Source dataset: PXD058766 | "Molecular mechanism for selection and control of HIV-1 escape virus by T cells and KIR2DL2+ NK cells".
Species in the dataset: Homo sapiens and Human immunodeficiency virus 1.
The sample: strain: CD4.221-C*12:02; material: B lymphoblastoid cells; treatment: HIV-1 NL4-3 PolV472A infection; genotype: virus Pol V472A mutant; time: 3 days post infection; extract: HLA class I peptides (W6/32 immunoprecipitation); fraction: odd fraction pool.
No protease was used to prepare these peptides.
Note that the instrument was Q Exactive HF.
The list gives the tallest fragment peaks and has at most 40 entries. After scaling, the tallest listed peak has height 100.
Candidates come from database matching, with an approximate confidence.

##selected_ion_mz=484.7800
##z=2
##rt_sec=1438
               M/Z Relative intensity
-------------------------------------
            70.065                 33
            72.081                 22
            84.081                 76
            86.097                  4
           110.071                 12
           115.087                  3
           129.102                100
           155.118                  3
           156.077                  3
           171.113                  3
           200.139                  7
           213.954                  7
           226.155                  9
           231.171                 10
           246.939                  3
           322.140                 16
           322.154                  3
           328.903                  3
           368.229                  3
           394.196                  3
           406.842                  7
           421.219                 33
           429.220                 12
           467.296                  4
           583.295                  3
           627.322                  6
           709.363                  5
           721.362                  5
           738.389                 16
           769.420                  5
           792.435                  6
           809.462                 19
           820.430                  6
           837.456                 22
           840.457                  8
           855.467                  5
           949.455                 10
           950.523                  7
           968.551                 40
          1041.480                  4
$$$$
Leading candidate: KAKDGTHVL
Conf.: secure
Modified residues: none
Formula: C42H73N13O13
Calculated monoisotopic mass: 967.5451 Da
Matched intensity: 47%
Protein match: Ubiquitin thioesterase OTU1 (YOD1, Q5VVQ6)
Taxon: Homo sapiens
Order not shown by the fragments: K3-T6
Peak annotations:
m/z 72.081: imm. V
m/z 84.081: imm. K-NH3
m/z 86.097: imm. L/I
m/z 110.071: imm. H
m/z 200.139: b2
m/z 231.171: y2
m/z 368.229: y3
m/z 721.362: b7-NH3
m/z 738.389: b7
m/z 769.420: y7
m/z 809.462: a8
m/z 820.430: b8-NH3
m/z 837.456: b8
m/z 840.457: y8
m/z 968.551: precursor